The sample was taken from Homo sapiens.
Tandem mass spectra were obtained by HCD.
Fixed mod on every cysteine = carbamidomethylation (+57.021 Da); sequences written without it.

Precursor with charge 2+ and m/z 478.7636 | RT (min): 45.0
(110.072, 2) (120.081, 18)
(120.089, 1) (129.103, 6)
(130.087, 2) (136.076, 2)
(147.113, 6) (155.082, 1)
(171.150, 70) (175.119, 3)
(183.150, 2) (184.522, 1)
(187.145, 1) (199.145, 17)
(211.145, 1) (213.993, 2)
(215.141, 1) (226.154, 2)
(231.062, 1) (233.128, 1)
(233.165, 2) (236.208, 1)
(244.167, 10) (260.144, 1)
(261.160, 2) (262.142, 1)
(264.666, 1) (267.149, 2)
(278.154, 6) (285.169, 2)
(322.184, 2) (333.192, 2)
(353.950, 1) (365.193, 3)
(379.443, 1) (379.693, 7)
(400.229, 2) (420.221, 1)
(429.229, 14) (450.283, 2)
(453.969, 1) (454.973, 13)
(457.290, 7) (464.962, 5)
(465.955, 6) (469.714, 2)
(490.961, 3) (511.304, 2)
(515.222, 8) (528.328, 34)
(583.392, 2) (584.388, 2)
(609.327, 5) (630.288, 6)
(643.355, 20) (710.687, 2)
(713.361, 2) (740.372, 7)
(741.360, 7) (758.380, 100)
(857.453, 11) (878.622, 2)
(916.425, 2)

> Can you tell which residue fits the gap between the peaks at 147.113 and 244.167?
Spacing 97.054 -> proline (P), residue mass 97.053.

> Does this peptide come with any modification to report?
Yes. To be listed: deamidation on N3.

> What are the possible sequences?
VVN(deam)DAGRPK (confidence 99%)

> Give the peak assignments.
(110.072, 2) [?] (120.081, 18) [?]
(120.089, 1) [?] (129.103, 6) [y1-H2O]
(130.087, 2) [y1-NH3] (136.076, 2) [?]
(147.113, 6) [y1] (155.082, 1) [?]
(171.150, 70) [a2] (175.119, 3) [?]
(183.150, 2) [?] (184.522, 1) [?]
(187.145, 1) [?] (199.145, 17) [b2]
(211.145, 1) [?] (213.993, 2) [?]
(215.141, 1) [?] (226.154, 2) [y2-H2O]
(231.062, 1) [int N(deam)D] (233.128, 1) [?]
(233.165, 2) [?] (236.208, 1) [?]
(244.167, 10) [y2] (260.144, 1) [?]
(261.160, 2) [?] (262.142, 1) [?]
(264.666, 1) [y5++] (267.149, 2) [?]
(278.154, 6) [?] (285.169, 2) [int AGR]
(322.184, 2) [y6++] (333.192, 2) [?]
(353.950, 1) [?] (365.193, 3) [?]
(379.443, 1) [?] (379.693, 7) [y7++]
(400.229, 2) [?] (420.221, 1) [y8-H2O++]
(429.229, 14) [y8++] (450.283, 2) [?]
(453.969, 1) [?] (454.973, 13) [?]
(457.290, 7) [y4] (464.962, 5) [?]
(465.955, 6) [?] (469.714, 2) [?]
(490.961, 3) [?] (511.304, 2) [y5-NH3]
(515.222, 8) [?] (528.328, 34) [y5]
(583.392, 2) [?] (584.388, 2) [?]
(609.327, 5) [?] (630.288, 6) [?]
(643.355, 20) [y6] (710.687, 2) [?]
(713.361, 2) [b7] (740.372, 7) [y7-H2O]
(741.360, 7) [y7-NH3] (758.380, 100) [y7]
(857.453, 11) [y8] (878.622, 2) [?]
(916.425, 2) [?]

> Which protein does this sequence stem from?
Heat shock cognate 71 kDa protein (HSPA8, P11142), residues 94 to 102.

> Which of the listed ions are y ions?
y1, y2, y4, y5, y6, y7 and y8.

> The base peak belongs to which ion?
The identity of the m/z 758.380 peak is y7: the last 7 residues (NDAGRPK), charge 1+.